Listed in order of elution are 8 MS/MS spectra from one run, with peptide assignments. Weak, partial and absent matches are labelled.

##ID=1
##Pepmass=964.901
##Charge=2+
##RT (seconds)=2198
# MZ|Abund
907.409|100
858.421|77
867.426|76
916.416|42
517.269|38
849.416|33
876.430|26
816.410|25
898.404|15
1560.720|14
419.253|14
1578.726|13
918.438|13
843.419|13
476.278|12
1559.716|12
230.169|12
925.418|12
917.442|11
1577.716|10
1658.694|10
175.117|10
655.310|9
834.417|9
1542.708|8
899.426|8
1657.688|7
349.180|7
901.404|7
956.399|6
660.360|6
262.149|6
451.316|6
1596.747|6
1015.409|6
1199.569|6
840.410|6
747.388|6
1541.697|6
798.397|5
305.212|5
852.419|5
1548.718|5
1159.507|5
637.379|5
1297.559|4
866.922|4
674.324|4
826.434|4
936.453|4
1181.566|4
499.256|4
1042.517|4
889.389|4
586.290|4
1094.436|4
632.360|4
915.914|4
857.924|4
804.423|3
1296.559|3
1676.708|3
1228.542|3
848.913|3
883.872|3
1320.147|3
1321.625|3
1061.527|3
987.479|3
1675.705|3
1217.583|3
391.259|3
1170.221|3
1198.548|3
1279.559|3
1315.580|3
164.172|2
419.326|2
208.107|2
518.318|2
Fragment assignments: 175.117 y1 | 262.149 y2 | 349.180 y3 | 517.269 y5 | 1015.409 y9 | 419.253 b1 | 476.278 b2 | 660.360 b4 | 747.388 b5 | 499.256 y5-H2O | 586.290 y6-H3PO4 | 917.442 y9-H3PO4 | 816.410 b6-H3PO4 | 391.259 a1 | 632.360 a4 | 915.914 parent-H3PO4^2 | 305.212 whole tag | 918.438 y9-H3PO4 M+1
Putative peptide: [TMTpro]-NGPSSS[Phospho]PFSS[Phospho]PASSR 95%
Measured neutral mass: 1927.787 Da

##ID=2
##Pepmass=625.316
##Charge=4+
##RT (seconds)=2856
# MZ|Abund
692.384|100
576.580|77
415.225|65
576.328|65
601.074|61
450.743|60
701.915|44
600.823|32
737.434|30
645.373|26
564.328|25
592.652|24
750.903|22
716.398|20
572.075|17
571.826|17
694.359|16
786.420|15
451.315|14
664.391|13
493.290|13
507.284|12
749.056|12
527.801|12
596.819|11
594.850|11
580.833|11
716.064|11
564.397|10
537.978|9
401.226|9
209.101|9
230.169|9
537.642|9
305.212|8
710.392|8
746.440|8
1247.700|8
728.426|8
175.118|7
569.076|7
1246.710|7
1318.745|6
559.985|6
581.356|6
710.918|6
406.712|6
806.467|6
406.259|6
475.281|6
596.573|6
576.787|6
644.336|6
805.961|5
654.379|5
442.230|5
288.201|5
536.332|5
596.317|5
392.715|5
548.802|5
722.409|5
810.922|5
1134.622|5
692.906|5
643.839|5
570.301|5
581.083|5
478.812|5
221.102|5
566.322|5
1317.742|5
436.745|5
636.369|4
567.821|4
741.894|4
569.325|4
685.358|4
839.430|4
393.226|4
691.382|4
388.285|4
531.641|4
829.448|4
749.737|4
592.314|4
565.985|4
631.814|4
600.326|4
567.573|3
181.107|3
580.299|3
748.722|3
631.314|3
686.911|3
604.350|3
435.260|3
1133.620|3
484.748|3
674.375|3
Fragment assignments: 451.315 y1 | 564.397 y2 | 406.259 b1 | 493.290 b2 | 564.328 b3 | 692.384 b4 | 829.448 b5 | 415.225 b5^2 | 450.743 b6^2 | 507.284 b7^2 | 600.326 y8-H3PO4^2 | 643.839 y9-H3PO4^2 | 694.359 y10-H3PO4^2 | 750.903 y11-H3PO4^2 | 786.420 y12-H3PO4^2 | 475.281 b2-H2O | 674.375 b4-H2O | 406.712 b5-NH3^2 | 442.230 b6-NH3^2 | 548.802 b8-H2O^2 | 592.314 b9-H2O^2 | 536.332 a3 | 664.391 a4 | 600.823 parent-H3PO4^4 | 305.212 whole tag | 601.074 parent-H3PO4^4 M+1 | 644.336 y9-H3PO4^2 M+1
Putative peptide: [TMTpro]-TSAQHALTSVS[Phospho]RGSS[Phospho]LK[TMTpro] 20% / [TMTpro]-TSAQHALTS[Phospho]VSRGSS[Phospho]LK[TMTpro] 15% / [TMTpro]-TSAQHALTSVS[Phospho]RGS[Phospho]SLK[TMTpro] 15% / [TMTpro]-TSAQHALTSVSRGS[Phospho]S[Phospho]LK[TMTpro] 10%
Too few site-determining ions to place the modification firmly.
Measured neutral mass: 2497.235 Da

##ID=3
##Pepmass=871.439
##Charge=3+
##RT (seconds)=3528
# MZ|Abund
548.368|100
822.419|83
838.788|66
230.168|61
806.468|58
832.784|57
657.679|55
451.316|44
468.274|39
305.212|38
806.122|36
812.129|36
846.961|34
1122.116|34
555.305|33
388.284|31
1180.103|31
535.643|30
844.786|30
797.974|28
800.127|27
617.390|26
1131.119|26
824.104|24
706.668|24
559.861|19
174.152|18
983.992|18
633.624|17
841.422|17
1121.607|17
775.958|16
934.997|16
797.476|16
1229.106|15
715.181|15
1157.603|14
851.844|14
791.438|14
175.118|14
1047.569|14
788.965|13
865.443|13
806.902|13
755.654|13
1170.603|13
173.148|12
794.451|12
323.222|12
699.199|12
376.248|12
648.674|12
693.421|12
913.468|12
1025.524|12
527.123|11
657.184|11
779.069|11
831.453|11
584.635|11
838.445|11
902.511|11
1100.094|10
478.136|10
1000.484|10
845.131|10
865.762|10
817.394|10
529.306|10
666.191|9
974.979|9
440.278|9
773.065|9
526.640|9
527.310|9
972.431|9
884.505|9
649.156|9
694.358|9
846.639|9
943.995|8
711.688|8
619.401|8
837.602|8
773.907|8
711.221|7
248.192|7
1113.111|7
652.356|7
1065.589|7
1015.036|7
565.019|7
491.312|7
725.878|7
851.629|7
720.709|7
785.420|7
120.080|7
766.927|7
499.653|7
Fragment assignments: 451.316 y1 | 548.368 y2 | 913.468 y5 | 846.961 y9^2 | 468.274 b1 | 555.305 b2 | 652.356 b3 | 806.902 b8^2 | 617.390 y3-H3PO4 | 902.511 y6-H3PO4 | 1065.589 y7-H3PO4 | 797.974 y9-H3PO4^2 | 838.445 y9-NH3^2 | 822.419 b5-H3PO4 | 841.422 b9-H2O^2 | 983.992 b12-H3PO4^2 | 440.278 a1 | 527.310 a2 | 838.788 parent-H3PO4^3 | 865.443 parent-H2O^3 | 865.762 parent-NH3^3 | 693.421 internal PK[TMTpro]Y | 305.212 whole tag
Putative peptide: [TMTpro]-YSPTS[Phospho]PK[TMTpro]YSPTS[Phospho]PK[TMTpro] 80% / [TMTpro]-YSPTS[Phospho]PK[TMTpro]YS[Phospho]PTSPK[TMTpro] 10%
Too few site-determining ions to place the modification firmly.
Measured neutral mass: 2611.295 Da

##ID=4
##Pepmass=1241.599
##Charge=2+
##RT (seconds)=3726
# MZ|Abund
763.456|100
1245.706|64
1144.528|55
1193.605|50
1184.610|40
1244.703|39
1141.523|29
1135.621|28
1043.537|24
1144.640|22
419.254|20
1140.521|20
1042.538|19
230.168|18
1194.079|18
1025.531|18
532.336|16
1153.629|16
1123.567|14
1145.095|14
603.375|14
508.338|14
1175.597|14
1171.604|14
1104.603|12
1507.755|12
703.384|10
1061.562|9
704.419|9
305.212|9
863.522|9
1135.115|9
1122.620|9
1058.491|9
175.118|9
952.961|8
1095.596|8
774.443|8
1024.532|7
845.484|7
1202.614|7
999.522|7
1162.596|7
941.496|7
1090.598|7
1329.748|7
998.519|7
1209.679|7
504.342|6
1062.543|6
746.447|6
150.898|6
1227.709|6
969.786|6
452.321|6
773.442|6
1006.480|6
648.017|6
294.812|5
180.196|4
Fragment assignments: 508.338 y2 | 763.456 y5 | 1244.703 y10 | 419.254 b1 | 532.336 b2 | 603.375 b3 | 704.419 b4 | 773.442 b5-H3PO4 | 1140.521 b8-H3PO4 | 504.342 a2 | 305.212 whole tag
Putative peptide: [TMTpro]-NLATS[Phospho]ADT[Phospho]PPSTVPGTGK[TMTpro] 85%
Measured neutral mass: 2481.183 Da

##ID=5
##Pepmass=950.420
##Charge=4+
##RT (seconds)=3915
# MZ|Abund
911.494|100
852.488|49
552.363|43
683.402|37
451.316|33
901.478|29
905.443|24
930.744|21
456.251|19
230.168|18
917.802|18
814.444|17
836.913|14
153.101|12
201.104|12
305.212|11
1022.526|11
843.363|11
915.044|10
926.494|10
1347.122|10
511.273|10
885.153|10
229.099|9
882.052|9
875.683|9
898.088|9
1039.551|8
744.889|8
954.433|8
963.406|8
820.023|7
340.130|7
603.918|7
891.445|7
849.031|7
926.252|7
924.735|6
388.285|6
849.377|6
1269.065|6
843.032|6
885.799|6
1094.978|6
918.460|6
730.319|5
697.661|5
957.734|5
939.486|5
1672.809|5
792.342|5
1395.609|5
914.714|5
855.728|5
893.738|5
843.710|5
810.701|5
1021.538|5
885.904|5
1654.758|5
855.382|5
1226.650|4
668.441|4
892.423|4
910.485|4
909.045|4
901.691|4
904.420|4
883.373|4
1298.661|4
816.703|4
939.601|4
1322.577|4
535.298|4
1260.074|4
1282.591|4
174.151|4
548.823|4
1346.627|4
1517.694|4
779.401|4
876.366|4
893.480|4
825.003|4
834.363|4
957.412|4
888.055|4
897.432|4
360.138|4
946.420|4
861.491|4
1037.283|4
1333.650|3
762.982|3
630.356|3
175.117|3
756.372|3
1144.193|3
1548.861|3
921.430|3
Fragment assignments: 451.316 y1 | 552.363 y2 | 683.402 y3 | 814.444 y4 | 911.494 y5 | 456.251 y5^2 | 1039.551 y6 | 946.420 y14^2 | 901.691 y21^3 | 535.298 b2 | 548.823 b4^2 | 630.356 b5^2 | 744.889 b8^2 | 885.904 b10^2 | 954.433 b11^2 | 762.982 b14^3 | 825.003 b16^3 | 963.406 b20^3 | 893.480 y5-H2O | 1021.538 y6-H2O | 1022.526 y6-NH3 | 511.273 y6-H2O^2 | 897.432 y14-H3PO4^2 | 779.401 b9-H3PO4^2 | 1672.809 b10-H3PO4 | 836.913 b10-H3PO4^2 | 905.443 b11-H3PO4^2 | 1094.978 b14-H3PO4^2 | 1395.609 b20-H3PO4^2 | 201.104 internal PM-CO | 229.099 internal PM | 360.138 internal PMM | 305.212 whole tag
Putative peptide: [TMTpro]-TEEK[TMTpro]YGGDS[Phospho]DHPS[Phospho]DGETSVQPMMTK[TMTpro] 80% / [TMTpro]-TEEK[TMTpro]YGGDS[Phospho]DHPSDGETS[Phospho]VQPMMTK[TMTpro] 10% / [TMTpro]-TEEK[TMTpro]YGGDS[Phospho]DHPSDGET[Phospho]SVQPMMTK[TMTpro] 5%
Too few site-determining ions to place the modification firmly.
Species: Homo sapiens; Measured neutral mass: 3797.651 Da

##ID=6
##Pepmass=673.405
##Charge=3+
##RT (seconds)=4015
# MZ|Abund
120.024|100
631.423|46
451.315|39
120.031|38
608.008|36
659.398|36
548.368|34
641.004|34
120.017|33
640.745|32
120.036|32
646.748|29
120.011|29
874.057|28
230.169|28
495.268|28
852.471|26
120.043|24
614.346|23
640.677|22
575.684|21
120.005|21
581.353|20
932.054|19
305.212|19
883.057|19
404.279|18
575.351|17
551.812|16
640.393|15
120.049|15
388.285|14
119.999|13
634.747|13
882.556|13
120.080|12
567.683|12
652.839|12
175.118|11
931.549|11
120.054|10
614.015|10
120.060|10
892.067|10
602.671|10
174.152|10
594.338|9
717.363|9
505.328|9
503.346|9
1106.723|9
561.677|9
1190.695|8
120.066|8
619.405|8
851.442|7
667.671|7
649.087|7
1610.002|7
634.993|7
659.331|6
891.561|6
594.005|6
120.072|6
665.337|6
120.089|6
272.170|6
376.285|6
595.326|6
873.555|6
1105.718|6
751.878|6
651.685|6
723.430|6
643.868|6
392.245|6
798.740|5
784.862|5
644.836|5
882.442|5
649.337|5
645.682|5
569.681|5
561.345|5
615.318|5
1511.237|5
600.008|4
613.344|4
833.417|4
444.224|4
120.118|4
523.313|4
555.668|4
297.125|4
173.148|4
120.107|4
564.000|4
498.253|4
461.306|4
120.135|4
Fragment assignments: 451.315 y1 | 548.368 y2 | 619.405 y3 | 631.423 y6^2 | 404.279 b1 | 503.346 b2 | 643.868 b6^2 | 659.398 b4-H3PO4 | 376.285 a1 | 640.745 parent-H3PO4^3 | 305.212 whole tag
Putative peptide: [TMTpro]-VVSS[Phospho]PK[TMTpro]LAPK[TMTpro] 90% / [TMTpro]-VVS[Phospho]SPK[TMTpro]LAPK[TMTpro] 10%
Too few site-determining ions to place the modification firmly.
Measured neutral mass: 2017.193 Da

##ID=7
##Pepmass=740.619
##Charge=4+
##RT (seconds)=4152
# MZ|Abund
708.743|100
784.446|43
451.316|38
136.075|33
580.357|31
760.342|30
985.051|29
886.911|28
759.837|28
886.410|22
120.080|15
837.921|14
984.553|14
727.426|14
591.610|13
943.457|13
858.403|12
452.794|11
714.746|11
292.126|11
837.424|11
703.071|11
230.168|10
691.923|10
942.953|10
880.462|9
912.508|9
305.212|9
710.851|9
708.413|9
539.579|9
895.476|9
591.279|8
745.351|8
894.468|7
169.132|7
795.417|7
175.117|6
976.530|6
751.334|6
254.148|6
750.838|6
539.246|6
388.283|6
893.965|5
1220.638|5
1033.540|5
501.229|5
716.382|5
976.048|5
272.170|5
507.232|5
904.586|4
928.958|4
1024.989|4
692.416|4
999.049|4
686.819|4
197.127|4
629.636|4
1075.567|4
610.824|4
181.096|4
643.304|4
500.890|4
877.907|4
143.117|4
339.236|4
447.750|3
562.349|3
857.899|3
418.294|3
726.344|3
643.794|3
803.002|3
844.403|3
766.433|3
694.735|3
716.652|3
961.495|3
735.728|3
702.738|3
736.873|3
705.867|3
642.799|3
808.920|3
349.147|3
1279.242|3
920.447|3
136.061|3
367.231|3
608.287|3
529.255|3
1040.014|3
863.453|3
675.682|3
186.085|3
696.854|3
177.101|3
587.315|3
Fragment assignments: 451.316 y1 | 580.357 y2 | 727.426 y3 | 784.446 y4 | 912.508 y5 | 1075.567 y6 | 529.255 b6^2 | 608.287 b8^2 | 759.837 b11^2 | 539.246 b12^3 | 857.899 b13^2 | 886.410 b14^2 | 591.279 b14^3 | 942.953 b15^2 | 562.349 y2-H2O | 766.433 y4-H2O | 895.476 y5-NH3 | 447.750 y5-H2O^2 | 642.799 b9-H2O^2 | 710.851 b11-H3PO4^2 | 750.838 b11-H2O^2 | 751.334 b11-NH3^2 | 808.920 b13-H3PO4^2 | 837.424 b14-H3PO4^2 | 877.907 b14-NH3^2 | 893.965 b15-H3PO4^2 | 254.148 internal PVG | 349.147 internal YQG | 367.231 internal PVGI | 120.080 immonium F | 136.075 immonium Y | 305.212 whole tag | 539.579 b12^3 M+1 | 591.610 b14^3 M+1 | 643.304 b9-H2O^2 M+1 | 760.342 b11^2 M+1 | 837.921 b14-H3PO4^2 M+1 | 886.911 b14^2 M+1 | 894.468 b15-H3PO4^2 M+1 | 943.457 b15^2 M+1
Putative peptide: [TMTpro]-ASRRS[Phospho]DSASSEPVGIYQGFEK[TMTpro] 40% / [TMTpro]-AS[Phospho]RRSDSASSEPVGIYQGFEK[TMTpro] 30% / [TMTpro]-ASRRSDS[Phospho]ASSEPVGIYQGFEK[TMTpro] 15% / [TMTpro]-ASRRSDSAS[Phospho]SEPVGIYQGFEK[TMTpro] 5%
Too few site-determining ions to place the modification firmly.
Species: Homo sapiens; Measured neutral mass: 2958.447 Da

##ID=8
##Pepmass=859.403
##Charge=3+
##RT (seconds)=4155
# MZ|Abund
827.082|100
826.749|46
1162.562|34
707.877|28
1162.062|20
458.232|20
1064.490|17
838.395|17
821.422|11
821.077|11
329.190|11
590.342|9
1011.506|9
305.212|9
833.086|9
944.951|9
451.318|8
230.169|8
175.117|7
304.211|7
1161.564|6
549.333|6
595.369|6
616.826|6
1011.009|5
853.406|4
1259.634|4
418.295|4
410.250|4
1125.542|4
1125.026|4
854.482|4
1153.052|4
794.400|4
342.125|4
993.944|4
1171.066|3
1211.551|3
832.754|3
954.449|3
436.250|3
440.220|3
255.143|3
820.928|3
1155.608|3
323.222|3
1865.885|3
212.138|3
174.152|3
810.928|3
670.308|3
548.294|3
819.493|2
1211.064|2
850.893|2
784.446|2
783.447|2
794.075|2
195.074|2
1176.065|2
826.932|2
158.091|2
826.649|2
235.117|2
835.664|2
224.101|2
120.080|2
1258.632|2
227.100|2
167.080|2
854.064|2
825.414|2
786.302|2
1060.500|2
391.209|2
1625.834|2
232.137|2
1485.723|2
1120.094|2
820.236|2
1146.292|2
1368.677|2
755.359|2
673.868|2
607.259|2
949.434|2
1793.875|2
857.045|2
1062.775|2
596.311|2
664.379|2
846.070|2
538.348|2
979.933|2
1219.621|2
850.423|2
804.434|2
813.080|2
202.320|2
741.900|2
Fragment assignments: 175.117 y1 | 329.190 y3 | 458.232 y4 | 670.308 y6 | 838.395 y8 | 1064.490 y10 | 993.944 y19^2 | 418.295 b1 | 590.342 b3 | 616.826 b10^2 | 158.091 y1-NH3 | 255.143 y2-NH3 | 440.220 y4-H2O | 949.434 y9-H2O | 707.877 b12-H3PO4^2 | 820.928 b14-H3PO4^2 | 944.951 b16-H2O^2 | 1011.009 b18-H3PO4^2 | 826.749 parent-H3PO4^3 | 853.406 parent-H2O^3 | 342.125 internal PDE | 305.212 whole tag | 827.082 parent-H3PO4^3 M+1 | 1011.506 b18-H3PO4^2 M+1
Putative peptide: [TMTpro]-LGDLGGGSRDLS[Phospho]PEPAPDEGPR 90%
Species: Homo sapiens; Measured neutral mass: 2575.187 Da

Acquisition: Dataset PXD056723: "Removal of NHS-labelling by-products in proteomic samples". The study covers Homo sapiens and Bos taurus. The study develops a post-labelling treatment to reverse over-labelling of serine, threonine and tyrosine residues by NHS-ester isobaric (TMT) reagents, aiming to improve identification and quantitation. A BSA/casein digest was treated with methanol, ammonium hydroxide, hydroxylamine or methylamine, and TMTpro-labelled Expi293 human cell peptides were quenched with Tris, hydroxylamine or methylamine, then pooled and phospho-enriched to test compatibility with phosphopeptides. Conditions of this sample: strain: Expi293; material: cell line tryptic peptides; treatment: pooled quench conditions; extract: phosphopeptide enriched (Zr IMAC); pooled channels: Tris, hydroxylamine, methylamine quench. Enzyme used for proteolysis: trypsin. Instrument and fragmentation method: Orbitrap Ascend, HCD.